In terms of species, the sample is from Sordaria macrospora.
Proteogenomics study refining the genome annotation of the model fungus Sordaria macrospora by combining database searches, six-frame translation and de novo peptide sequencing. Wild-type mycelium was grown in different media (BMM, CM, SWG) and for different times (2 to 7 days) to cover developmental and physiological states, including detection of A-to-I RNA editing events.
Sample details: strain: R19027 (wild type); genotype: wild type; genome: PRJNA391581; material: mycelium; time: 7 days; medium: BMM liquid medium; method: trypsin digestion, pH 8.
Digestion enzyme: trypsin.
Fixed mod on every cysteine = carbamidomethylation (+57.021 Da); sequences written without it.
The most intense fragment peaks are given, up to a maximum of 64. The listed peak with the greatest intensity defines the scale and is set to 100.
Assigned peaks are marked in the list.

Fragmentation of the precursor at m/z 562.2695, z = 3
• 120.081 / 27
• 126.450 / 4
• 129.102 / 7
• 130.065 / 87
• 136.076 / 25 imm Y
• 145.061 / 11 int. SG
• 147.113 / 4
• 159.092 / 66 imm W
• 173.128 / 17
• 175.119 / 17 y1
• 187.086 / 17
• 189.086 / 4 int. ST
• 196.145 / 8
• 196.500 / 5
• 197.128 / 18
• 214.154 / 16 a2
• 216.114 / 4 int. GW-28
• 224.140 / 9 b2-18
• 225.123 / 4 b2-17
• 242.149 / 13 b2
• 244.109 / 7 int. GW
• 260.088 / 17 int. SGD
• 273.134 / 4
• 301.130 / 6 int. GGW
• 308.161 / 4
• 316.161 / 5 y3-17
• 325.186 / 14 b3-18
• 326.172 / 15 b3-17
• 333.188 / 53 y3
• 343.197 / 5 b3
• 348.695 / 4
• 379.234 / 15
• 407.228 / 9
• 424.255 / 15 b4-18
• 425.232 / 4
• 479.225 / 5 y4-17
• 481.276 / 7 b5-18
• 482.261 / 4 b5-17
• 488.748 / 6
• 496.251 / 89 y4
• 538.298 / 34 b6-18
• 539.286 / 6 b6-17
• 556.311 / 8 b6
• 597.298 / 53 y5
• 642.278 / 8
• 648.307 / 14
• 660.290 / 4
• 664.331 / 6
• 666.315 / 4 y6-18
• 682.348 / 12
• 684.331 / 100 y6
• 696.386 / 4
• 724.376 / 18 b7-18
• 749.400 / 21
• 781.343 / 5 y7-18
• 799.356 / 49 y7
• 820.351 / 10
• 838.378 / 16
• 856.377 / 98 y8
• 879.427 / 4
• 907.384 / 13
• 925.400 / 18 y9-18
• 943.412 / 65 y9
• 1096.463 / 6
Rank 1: QLTVGGWSGDSTYGTR (prob. 99%)
Modifications: none | Precursor error: +0.8 ppm | Share of listed intensity explained: 71% | Species: Sordaria macrospora | Residues whose order the peaks leave open: Q1-L2, V4-G6, G14-T15